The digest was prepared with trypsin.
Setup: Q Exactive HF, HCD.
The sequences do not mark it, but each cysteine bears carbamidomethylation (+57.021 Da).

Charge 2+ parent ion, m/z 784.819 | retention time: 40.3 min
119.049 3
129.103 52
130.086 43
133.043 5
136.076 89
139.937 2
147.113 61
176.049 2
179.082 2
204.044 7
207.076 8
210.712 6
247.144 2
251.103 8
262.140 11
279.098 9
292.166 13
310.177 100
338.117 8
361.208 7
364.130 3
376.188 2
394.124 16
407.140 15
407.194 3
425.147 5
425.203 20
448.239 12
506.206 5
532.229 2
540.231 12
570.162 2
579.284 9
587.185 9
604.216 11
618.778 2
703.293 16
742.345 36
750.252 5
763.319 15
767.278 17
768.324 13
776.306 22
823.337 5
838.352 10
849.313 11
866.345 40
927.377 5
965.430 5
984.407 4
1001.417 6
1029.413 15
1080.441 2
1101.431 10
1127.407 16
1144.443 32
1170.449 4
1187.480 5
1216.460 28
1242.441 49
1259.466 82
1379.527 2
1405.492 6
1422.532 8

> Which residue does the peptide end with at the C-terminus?
Lysine, symbol K.

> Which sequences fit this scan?
#1 [Carbamyl]-CERDYVYDDYK - 0.85
#2 none of these - 0.15

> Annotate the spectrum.
129.103 is y1-H2O | 130.086 is y1-NH3 | 133.043 is immonium C(cam) | 136.076 is immonium Y | 147.113 is y1 | 176.049 is a1 | 204.044 is b1 | 251.103 is DY-CO internal | 279.098 is DY internal | 292.166 is y2-H2O | 310.177 is y2 | 394.124 is YDD internal | 407.194 is y3-H2O | 425.203 is y3 | 506.206 is b7-H2O²⁺ | 540.231 is y4 | 587.185 is b4-NH3 | 604.216 is b4 | 618.778 is y9²⁺ | 703.293 is y5 | 750.252 is b5-NH3 | 767.278 is b5 | 776.306 is precursor-NH3²⁺ | 838.352 is a6 | 849.313 is b6-NH3 | 866.345 is b6 | 965.430 is y7 | 1001.417 is a7 | 1029.413 is b7 | 1127.407 is b8-NH3 | 1144.443 is b8 | 1242.441 is b9-NH3 | 1259.466 is b9 | 1405.492 is b10-NH3 | 1422.532 is b10

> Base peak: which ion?
m/z 310.177 is labelled y2, which refers to the last 2 residues (YK), charge 1+.

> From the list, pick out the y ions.
y1, y2, y3, y4, y5, y7 and y9.